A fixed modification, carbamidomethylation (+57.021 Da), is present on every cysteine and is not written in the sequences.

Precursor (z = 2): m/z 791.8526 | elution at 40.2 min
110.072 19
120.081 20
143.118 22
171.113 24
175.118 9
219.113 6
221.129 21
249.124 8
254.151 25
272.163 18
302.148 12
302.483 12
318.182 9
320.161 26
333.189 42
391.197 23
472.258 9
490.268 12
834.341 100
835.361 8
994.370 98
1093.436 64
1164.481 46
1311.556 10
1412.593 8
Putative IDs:
1) VATFAVCPECDGTR: 0.99
Modifications: only the fixed ones
Molecular formula: C65H103N19O23S2
Calculated mass: 1581.6916 Da
Precursor mass error: -0.6 ppm
Explained intensity: 94%
Bonds covered: 8 of 13
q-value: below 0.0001
Observed mass: 1581.691 Da
Stretches of unproven order: V1-A2, P8-D11, G12-T13
Peaks accounted for: 834.341 -> y7; 994.370 -> y8; 1093.436 -> y9; 1164.481 -> y10; 333.189 -> y3; 320.161 -> int ATF; 254.151 -> b3-18; 171.113 -> b2; 391.197 -> int ATFA; 143.118 -> a2; 221.129 -> int TF-28; 120.081 -> imm(F); 272.163 -> b3; 302.148 -> int ATF-18; 490.268 -> b5; 1311.556 -> y11; 318.182 -> int FAV; 472.258 -> b5-18; 175.118 -> y1; 249.124 -> int TF; 1412.593 -> y12; 219.113 -> int FA

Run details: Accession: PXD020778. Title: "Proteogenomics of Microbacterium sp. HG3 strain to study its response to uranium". Species: Microbacterium sp. Sample details: strain: HG3. The digest was prepared with trypsin. Instrument: Q Exactive HF.